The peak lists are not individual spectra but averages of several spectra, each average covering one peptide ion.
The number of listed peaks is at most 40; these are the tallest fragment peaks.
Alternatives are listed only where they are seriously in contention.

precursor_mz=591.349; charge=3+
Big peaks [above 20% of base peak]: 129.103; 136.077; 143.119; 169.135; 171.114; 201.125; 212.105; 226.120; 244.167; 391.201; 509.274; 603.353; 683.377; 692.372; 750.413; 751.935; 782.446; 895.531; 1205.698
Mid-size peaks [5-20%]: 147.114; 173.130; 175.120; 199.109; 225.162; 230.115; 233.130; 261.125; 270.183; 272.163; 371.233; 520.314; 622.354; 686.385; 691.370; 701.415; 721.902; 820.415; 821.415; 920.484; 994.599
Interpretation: VAVTPVPNVIVYTSGKK (99%)
Formula: C82H138N20O23
Matched intensity: 64%
Order taken from the database: V1-A2, P5-V6, P7-N8, T13-K16
Labelled peaks:
147.11  y1
520.31  y5
683.38  y6
782.45  y7
895.53  y8
994.60  y9
1205.70  y11
603.35  y11(2+)
701.42  y13(2+)
751.94  y14(2+)
171.11  b2
270.18  b3
371.23  b4
129.10  y1-H2O
143.12  a2
173.13  internal VT-CO
199.11  internal TP
201.13  internal VT
212.11  internal PN
272.16  internal AVT
686.39  internal PNVIVY
136.08  imm(Y)

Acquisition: The sample originates from Escherichia coli. Fragmentation type: HCD.